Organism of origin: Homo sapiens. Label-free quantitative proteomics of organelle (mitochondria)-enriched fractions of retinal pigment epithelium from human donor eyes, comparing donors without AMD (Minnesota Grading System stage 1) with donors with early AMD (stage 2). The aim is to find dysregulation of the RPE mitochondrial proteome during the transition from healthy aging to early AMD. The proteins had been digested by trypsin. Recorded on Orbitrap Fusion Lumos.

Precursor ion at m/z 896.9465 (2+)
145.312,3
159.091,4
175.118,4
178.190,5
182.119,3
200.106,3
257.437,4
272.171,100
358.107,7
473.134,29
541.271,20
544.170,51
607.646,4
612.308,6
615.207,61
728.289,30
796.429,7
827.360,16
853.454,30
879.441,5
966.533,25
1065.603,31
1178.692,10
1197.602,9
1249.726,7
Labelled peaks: 175.118 [y1+]; 272.171 [y2+]; 358.107 [b3+]; 473.134 [b4+]; 541.271 [y5+]; 544.170 [b5+]; 612.308 [y6+]; 615.207 [b6+]; 728.289 [b7+]; 796.429 [y8+]; 827.360 [b8+]; 853.454 [y9+]; 966.533 [y10+]; 1065.603 [y11+]; 1178.692 [y12+]; 1249.726 [y13+]
Sequence: C[Pyro-carbamidomethyl]VDDAAIVLGALAGPDPR (70%); or something unlisted (30%)
Neutral mass: 1791.878 Da